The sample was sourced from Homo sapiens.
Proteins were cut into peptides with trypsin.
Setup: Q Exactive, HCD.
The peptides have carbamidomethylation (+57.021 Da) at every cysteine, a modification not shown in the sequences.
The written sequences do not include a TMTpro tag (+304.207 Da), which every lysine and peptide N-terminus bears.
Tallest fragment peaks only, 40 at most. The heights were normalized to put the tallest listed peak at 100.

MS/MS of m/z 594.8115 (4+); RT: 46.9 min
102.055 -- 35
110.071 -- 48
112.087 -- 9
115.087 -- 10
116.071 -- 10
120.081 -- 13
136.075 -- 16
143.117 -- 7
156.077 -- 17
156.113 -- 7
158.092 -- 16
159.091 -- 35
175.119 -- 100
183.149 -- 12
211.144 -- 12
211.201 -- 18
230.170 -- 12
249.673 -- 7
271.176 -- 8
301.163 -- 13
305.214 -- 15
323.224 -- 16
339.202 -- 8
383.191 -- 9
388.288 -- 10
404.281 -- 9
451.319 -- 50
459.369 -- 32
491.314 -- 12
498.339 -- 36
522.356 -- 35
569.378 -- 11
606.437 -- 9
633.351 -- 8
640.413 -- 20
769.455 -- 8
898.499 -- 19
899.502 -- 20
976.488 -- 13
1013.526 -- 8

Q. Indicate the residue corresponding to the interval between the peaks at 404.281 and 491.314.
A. The match is serine (S): gap 87.033, residue mass 87.032.

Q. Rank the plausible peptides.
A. VSWSGRDRDDEEAAPLLR
Conf.: confident

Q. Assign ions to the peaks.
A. y1 (175.12); y4 (498.34); immonium E (102.06); immonium W (159.09); y8 M+1 (899.50); y6 (640.41); y8 (898.50); y1-NH3 (158.09); tag ion (305.21); internal-SGR (301.16); b2 (491.31); y5 (569.38); immonium R-NH3 (112.09); b1 (404.28); y7 (769.46); y2-NH3 (271.18); y9 (1013.53); y4(2+) (249.67)